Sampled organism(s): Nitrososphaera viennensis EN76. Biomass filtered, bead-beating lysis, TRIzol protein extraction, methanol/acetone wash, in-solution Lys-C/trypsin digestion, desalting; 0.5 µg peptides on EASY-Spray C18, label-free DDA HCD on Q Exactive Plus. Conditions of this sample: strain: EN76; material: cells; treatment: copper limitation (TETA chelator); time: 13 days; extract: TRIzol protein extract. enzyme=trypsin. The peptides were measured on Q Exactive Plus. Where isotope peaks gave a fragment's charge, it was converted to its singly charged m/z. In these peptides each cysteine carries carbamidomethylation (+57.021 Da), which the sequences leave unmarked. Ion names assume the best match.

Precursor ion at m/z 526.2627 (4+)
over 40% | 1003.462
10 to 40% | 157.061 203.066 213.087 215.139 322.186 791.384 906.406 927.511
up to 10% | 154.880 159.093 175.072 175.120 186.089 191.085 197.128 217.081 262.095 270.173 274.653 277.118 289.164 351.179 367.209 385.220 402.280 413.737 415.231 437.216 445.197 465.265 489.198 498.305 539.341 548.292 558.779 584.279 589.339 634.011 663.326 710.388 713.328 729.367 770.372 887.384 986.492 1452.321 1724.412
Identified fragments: 175.120: y1+ | 186.089: internal GQ | 213.087: internal PD | 274.653: y4++ | 277.118: internal FE | 289.164: y2+ | 385.220: internal GQKA | 445.197: y7-NH3++ | 489.198: internal PDFE | 498.305: b5+ | 548.292: y4+ | 558.779: y9++ | 663.326: y5+ | 710.388: b7+ | 791.384: y6+ | 906.406: y7+ | 986.492: b9+ | 1003.462: y8+
Sequence: IGQKAPDFELPDQDMKNR (confident)
PTMs: none
Formula: C90H144N26O30S
Intensity explained: 50%
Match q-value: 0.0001
Protein match: Alkyl hydroperoxide reductase (NVIE_013750, A0A060HG58)
Protein positions: 20-37